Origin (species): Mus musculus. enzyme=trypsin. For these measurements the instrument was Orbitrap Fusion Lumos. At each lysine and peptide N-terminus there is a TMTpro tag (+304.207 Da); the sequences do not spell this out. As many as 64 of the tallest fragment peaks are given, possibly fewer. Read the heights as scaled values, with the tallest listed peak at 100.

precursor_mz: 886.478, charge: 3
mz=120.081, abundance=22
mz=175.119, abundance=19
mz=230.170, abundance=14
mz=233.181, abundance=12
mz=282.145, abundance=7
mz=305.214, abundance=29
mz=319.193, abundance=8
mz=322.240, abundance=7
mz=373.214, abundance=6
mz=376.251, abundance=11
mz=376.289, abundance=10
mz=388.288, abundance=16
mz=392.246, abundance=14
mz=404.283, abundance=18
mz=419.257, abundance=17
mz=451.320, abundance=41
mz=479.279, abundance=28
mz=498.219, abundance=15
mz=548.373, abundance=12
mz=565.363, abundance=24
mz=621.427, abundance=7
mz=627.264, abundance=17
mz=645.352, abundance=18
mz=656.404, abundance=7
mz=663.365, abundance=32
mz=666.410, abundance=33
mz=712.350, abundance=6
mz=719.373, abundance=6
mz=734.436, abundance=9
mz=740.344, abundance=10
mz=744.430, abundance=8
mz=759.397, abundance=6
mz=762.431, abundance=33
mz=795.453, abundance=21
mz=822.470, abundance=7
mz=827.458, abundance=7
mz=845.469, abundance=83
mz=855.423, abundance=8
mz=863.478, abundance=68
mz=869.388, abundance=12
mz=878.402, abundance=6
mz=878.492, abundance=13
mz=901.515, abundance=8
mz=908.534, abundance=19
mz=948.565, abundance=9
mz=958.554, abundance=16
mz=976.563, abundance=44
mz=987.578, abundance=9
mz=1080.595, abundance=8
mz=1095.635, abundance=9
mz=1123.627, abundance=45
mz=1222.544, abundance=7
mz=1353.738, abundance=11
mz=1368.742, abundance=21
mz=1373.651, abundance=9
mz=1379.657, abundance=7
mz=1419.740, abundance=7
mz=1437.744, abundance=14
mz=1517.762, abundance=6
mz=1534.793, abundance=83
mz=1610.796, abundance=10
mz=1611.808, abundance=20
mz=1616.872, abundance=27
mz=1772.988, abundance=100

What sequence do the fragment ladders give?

Neutral mass 2656.412 Da (precursor m/z 886.478, 3+).

With water plus a proton (19.018) as the starting point, the y ladder from the C-terminus reads:
y1 451.320: +432.302 = K(+304.21)
y2 565.363: +114.043 = N
y3 666.410: +101.047 = T
y4 795.453: +129.043 = E
y5 908.534: +113.081 = L/I
y(n) 1437.744: +529.210 = an unassigned stretch
y(n) 1534.793: +97.049 = P
Whole peptide (MH+) minus the last y ion: 1122.63 = an unassigned stretch

From the N-terminus, the b series, with one proton (1.007) as its origin:
b1 392.246: +391.239 = S with the terminal +304.21
b2 479.279: +87.033 = S
b4 663.365: +184.086 = a gap, perhaps P + S
b5 762.431: +99.066 = V
b6 863.478: +101.047 = T
b7 976.563: +113.085 = L/I
b8 1123.627: +147.064 = F

So far the sequence reads SS[184.086 Da]VTLFP[529.210 Da]LETNK, with masses in place of the unread parts. Any L could be I.

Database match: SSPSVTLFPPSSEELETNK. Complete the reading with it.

184.086 Da is PS, whose residues add up to 184.085.
529.210 Da is PSSEE, whose residues add up to 529.202.
The whole peptide comes to 2656.409 Da, against 2656.412 measured.

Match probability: 0.99
Marked peaks:
b(6)-H2O+: 845.469
y(11)+: 1534.793
b(6)+: 863.478
b(8)+: 1123.627
b(7)+: 976.563
y(1)+: 451.320
y(3)+: 666.410
b(5)+: 762.431
b(4)+: 663.365
intact tag: 305.214
b(2)+: 479.279
y(2)+: 565.363
immonium F: 120.081
y(4)+: 795.453
y(5)+: 908.534
b(4)-H2O+: 645.352
int. PPSSEE: 627.264
b(7)-H2O+: 958.554
int. PPSSE: 498.219
b(1)+: 392.246
y(10)+: 1437.744
a(5)+: 734.436
a(8)+: 1095.635
a(7)+: 948.565
y(10)-H2O+: 1419.740
int. PPS: 282.145
y(11)-NH3+: 1517.762
y(10)++: 719.373